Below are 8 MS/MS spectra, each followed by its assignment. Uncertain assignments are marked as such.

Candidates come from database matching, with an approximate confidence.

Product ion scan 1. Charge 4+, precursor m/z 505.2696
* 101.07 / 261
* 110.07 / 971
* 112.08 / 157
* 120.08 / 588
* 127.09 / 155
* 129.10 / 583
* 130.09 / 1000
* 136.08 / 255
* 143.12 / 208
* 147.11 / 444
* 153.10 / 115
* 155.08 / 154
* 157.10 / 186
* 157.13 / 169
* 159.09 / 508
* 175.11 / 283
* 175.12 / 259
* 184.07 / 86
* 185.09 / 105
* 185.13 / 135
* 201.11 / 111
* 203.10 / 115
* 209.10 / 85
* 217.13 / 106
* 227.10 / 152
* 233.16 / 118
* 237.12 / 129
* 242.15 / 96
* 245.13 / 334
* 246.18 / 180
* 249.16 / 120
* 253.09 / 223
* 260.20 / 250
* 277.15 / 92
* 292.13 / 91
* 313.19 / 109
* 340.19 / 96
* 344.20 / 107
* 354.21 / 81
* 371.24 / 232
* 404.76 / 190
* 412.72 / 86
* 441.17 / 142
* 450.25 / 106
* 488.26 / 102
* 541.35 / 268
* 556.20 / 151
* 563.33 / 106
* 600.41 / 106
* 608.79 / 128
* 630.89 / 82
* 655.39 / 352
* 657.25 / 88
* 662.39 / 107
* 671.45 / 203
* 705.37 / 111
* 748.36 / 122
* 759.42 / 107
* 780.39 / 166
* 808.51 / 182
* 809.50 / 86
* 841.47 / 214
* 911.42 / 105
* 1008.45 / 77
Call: TTDSTHDPELIHALQLVK
Probability: 90%
Next best: none close
Chemical formula: C88H144N24O30
Bonds covered: 7 of 17
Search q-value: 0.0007
Stretches of unproven order: D3-D7, P8-I11, L14-L16
What each peak is:
147.11 → y1 +K
246.18 → y2 +V
600.41 → y5 +LQL
671.45 → y6 +A
808.51 → y7 +H
404.76 → y7++
630.89 → y11++
203.10 → b2 +TT
129.10 → y1-H2O
130.09 → y1-NH3
185.09 → b2-H2O
175.11 → a2
313.19 → ALQ internal
340.19 → PEL internal
441.17 → DSTH internal
450.25 → HALQ internal
101.07 → immonium Q
110.07 → immonium H

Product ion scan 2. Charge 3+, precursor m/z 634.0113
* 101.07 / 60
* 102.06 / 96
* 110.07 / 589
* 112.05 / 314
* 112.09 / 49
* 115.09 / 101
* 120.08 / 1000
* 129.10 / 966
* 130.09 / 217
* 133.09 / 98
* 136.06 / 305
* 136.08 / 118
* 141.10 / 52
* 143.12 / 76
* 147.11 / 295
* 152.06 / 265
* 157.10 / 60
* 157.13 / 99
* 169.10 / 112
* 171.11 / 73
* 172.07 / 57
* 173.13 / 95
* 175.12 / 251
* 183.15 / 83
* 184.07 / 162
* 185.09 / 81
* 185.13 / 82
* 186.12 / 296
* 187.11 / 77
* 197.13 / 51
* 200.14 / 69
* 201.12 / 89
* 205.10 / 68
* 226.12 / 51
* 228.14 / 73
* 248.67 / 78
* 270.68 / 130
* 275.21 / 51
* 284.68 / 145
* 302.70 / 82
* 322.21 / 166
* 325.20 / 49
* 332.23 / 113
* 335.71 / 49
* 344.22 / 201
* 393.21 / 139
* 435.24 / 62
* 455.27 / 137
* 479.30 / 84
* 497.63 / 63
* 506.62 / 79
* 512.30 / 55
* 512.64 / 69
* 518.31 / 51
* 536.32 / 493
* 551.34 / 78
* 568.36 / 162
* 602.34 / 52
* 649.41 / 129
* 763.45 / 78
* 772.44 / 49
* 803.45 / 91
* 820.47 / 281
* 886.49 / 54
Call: QRVALTDNSIIEENLGK
Probability: 90%
Next best: none close
Chemical formula: C80H138N24O29
Bonds covered: 4 of 16
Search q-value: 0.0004
Stretches of unproven order: R2-A4, T6-G16
What each peak is:
147.11 → y1 +K
886.49 → y16++
455.27 → b4
228.14 → b4++
568.36 → b5 +L
284.68 → b5++
129.10 → y1-H2O
130.09 → y1-NH3
186.12 → y2-H2O
187.11 → y2-NH3
393.21 → y7-NH3++
551.34 → b5-NH3
101.07 → a1
102.06 → immonium E
112.09 → immonium R-NH3

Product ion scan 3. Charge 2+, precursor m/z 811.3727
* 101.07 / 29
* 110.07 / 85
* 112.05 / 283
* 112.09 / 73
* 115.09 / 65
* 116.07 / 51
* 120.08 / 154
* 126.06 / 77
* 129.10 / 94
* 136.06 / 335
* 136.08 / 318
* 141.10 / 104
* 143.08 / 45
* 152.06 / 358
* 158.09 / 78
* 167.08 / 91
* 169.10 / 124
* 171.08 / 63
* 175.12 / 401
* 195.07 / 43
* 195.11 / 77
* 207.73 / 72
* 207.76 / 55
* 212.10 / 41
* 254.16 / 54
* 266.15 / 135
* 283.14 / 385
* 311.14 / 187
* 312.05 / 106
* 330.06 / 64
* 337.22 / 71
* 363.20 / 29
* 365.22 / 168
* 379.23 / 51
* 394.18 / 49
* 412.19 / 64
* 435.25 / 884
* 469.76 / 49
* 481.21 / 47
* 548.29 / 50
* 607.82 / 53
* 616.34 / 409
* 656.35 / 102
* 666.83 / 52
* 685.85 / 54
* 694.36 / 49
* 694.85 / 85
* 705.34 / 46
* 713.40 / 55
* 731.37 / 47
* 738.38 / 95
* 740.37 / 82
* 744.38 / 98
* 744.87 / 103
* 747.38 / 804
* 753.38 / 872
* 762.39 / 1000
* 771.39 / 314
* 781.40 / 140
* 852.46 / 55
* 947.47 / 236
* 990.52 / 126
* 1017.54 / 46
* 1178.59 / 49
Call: YFTSSS(ph)PRPSVASR
Probability: 90%
Next best: none close
Chemical formula: C67H105N20O25P
Bonds covered: 5 of 13
Stretches of unproven order: Y1-F2, S4-S6, P7-R8, P9-S13
What each peak is:
175.12 → y1 +R
616.34 → y6
435.25 → y8++ +PR
311.14 → b2 +YF
412.19 → b3 +T
158.09 → y1-NH3
469.76 → y9-H3PO4++
394.18 → b3-H2O
481.21 → b4-H2O
283.14 → a2
762.39 → precursor-H3PO4++
112.09 → immonium R-NH3
120.08 → immonium F
136.08 → immonium Y

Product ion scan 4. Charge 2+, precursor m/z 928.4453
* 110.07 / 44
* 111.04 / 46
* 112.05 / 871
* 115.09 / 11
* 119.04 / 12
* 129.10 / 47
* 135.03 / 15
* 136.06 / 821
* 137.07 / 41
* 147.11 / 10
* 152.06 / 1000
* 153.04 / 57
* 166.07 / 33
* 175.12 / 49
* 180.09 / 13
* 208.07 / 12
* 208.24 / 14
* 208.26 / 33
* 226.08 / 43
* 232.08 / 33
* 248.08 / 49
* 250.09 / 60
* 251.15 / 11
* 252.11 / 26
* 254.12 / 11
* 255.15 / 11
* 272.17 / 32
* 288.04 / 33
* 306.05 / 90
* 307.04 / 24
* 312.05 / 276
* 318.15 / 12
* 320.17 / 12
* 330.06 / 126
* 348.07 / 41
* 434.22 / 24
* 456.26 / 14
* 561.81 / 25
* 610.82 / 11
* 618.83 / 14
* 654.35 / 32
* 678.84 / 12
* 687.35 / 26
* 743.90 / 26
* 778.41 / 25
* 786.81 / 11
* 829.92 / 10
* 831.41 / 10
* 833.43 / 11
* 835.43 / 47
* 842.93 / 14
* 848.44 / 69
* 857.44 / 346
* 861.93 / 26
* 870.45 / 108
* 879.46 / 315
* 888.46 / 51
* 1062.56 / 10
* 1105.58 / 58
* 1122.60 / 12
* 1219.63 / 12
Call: TTS(ph)IHNPQSRPTPSPR
Probability: 75%
Next best: T(ph)TSIHNPQSRPTPSPR (prob. 10%)
These differ only in where the modification sits.
What each peak is, assuming the first:
175.12 → y1 +R
272.17 → y2 +P
456.26 → y4 +PS
654.35 → y6 +PT
1122.60 → y10
561.81 → y10++
618.83 → y11++ +N
687.35 → y12++ +H
743.90 → y13++ +I
255.15 → y2-NH3
1105.58 → y10-NH3
1219.63 → y11-NH3
678.84 → y12-NH3++
778.41 → y14-H3PO4++
879.46 → precursor-H3PO4++
110.07 → immonium H

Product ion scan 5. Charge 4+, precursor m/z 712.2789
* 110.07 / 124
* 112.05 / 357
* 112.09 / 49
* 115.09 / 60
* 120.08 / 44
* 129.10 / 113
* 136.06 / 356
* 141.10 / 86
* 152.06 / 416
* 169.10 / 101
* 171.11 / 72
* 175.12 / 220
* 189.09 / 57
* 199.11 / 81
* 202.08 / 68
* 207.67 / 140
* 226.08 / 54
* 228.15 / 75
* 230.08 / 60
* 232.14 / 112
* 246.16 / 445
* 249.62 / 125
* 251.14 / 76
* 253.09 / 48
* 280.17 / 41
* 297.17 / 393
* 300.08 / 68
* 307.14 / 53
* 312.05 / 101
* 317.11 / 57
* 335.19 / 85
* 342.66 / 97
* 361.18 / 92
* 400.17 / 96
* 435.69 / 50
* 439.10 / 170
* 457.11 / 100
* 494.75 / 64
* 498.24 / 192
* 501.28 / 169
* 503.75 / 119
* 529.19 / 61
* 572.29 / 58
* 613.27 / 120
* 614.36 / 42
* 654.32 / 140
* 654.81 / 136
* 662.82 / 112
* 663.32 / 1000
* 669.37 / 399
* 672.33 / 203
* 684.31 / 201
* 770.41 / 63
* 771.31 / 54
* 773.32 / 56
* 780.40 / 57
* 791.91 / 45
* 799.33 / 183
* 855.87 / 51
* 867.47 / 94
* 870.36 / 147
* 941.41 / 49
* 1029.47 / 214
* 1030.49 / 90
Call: S(ph)SSFHRPRS(ph)PSMDDSAAADADHDAR
Probability: 25%
Next best: SS(ph)SFHRPRS(ph)PSMDDSAAADADHDAR (prob. 10%); S(ph)S(ph)SFHRPRSPSMDDSAAADADHDAR (prob. 5%); SSS(ph)FHRPRS(ph)PSMDDSAAADADHDAR (prob. 5%)
These differ only in where the modification sits.
What each peak is, assuming the first:
175.12 → y1 +R
246.16 → y2 +A
361.18 → y3 +D
498.24 → y4 +H
249.62 → y4++
613.27 → y5 +D
307.14 → y5++
684.31 → y6 +A
342.66 → y6++
799.33 → y7 +D
400.17 → y7++
870.36 → y8 +A
435.69 → y8++
941.41 → y9 +A
228.15 → y2-H2O
110.07 → immonium H
112.09 → immonium R-NH3
120.08 → immonium F

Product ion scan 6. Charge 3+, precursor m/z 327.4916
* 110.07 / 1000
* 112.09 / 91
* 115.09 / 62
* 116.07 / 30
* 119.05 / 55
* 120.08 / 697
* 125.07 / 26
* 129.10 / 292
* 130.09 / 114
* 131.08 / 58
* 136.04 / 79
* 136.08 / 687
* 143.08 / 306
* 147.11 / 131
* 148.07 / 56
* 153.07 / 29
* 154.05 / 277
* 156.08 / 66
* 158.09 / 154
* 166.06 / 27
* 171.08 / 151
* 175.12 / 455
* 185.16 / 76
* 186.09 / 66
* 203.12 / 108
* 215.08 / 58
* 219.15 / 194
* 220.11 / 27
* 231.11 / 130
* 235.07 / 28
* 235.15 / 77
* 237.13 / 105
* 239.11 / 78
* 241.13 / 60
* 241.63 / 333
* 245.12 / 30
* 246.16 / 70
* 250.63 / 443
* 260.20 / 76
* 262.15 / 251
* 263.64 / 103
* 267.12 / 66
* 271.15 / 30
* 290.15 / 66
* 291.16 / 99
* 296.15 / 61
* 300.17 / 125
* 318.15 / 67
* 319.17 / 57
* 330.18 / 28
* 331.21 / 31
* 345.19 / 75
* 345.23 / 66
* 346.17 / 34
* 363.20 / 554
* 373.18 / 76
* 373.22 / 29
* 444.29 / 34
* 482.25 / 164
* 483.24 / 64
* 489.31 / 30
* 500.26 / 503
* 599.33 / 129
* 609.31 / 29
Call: SM(ox)FVHTSR
Probability: 99%
Next best: none close
Chemical formula: C41H65N13O13S
Bonds covered: 6 of 7
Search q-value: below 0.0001
Stretches of unproven order: S1-M2
What each peak is:
175.12 → y1 +R
262.15 → y2 +S
363.20 → y3 +T
500.26 → y4 +H
250.63 → y4++
599.33 → y5 +V
300.17 → y5++
235.07 → b2 +SM(ox)
158.09 → y1-NH3
245.12 → y2-NH3
345.19 → y3-H2O
346.17 → y3-NH3
482.25 → y4-H2O
241.63 → y4-H2O++
291.16 → y5-H2O++
171.08 → b2-CH4SO
318.15 → b3-CH4SO
237.13 → VH internal
239.11 → HT internal
110.07 → immonium H
112.09 → immonium R-NH3
120.08 → immonium F

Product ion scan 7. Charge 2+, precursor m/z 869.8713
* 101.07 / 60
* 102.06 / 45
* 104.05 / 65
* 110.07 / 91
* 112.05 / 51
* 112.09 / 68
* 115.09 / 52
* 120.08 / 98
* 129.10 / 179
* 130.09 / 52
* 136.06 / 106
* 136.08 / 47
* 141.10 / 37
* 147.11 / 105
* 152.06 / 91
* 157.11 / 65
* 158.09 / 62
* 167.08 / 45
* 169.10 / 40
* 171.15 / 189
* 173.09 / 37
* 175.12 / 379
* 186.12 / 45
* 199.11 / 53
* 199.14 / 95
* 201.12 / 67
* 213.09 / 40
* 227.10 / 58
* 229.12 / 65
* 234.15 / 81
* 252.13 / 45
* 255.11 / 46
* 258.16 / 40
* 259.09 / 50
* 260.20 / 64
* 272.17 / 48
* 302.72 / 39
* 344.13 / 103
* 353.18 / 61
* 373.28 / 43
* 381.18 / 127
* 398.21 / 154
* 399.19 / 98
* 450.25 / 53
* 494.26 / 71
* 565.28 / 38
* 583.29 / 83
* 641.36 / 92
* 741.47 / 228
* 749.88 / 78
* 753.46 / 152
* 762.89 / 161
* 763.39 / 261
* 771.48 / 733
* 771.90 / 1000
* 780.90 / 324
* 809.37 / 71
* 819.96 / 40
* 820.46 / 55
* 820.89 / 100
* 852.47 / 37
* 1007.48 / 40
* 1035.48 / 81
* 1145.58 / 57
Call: RTGT(ph)GASQMS(ph)LNSLR
Probability: 20%
Next best: RTGT(ph)GASQMSLNS(ph)LR (prob. 15%); RTGT(ph)GAS(ph)QMSLNSLR (prob. 10%); RT(ph)GTGASQMS(ph)LNSLR (prob. 5%)
These differ only in where the modification sits.
What each peak is, assuming the first:
175.12 → y1 +R
258.16 → b2 +RT
157.11 → y1-H2O
158.09 → y1-NH3
1145.58 → y11-H3PO4
398.21 → b4-H3PO4
820.89 → precursor-H3PO4++
101.07 → immonium Q
104.05 → immonium M
112.09 → immonium R-NH3

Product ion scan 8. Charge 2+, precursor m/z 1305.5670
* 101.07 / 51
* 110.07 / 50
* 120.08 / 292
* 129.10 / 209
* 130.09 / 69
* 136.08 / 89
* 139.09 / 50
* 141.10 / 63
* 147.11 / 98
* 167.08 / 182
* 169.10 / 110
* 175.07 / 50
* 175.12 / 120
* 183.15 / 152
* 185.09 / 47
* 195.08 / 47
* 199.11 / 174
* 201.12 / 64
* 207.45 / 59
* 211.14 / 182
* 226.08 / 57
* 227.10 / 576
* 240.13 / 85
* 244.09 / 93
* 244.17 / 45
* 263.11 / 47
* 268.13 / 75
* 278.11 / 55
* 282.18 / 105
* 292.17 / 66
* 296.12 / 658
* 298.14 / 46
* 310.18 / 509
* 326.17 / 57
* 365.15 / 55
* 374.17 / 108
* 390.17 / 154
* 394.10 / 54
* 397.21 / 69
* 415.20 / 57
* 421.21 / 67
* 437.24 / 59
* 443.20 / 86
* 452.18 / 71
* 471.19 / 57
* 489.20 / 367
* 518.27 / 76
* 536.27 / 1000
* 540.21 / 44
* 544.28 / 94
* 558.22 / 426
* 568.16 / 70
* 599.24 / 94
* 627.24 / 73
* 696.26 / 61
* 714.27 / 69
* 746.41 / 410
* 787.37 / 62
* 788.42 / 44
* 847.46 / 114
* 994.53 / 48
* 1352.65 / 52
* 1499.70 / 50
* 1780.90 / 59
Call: SSS(ph)PEFDPLAFDQDFTPLPEYK
Probability: 85%
Next best: S(ph)SSPEFDPLAFDQDFTPLPEYK (prob. 10%)
These differ only in where the modification sits.
Chemical formula: C117H165N24O42P
Bonds covered: 11 of 21
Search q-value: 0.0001
Stretches of unproven order: S3-E5, F6-D7, P8-A10, D12-D14, P17-L18, P19-E20
What each peak is, assuming the first:
147.11 → y1 +K
310.18 → y2 +Y
536.27 → y4 +PE
746.41 → y6 +PL
847.46 → y7 +T
994.53 → y8 +F
1352.65 → y11 +DQD
1499.70 → y12 +F
1780.90 → y15 +PLA
175.07 → b2 +SS
568.16 → b5 +S(ph)PE
129.10 → y1-H2O
130.09 → y1-NH3
292.17 → y2-H2O
421.21 → y3-H2O
518.27 → y4-H2O
244.09 → b3-H3PO4
282.18 → PLA internal
326.17 → DPL internal
374.17 → PEF internal
390.17 → PEY internal
394.10 → S(ph)PE internal
397.21 → DPLA internal
489.20 → PEFD internal
544.28 → PLAFD internal
101.07 → immonium Q
120.08 → immonium F
136.08 → immonium Y

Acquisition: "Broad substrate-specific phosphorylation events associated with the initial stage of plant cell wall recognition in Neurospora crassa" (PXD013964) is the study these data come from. The sample was taken from Neurospora crassa. Proteolytic enzyme: trypsin. The peptides were measured on Q Exactive.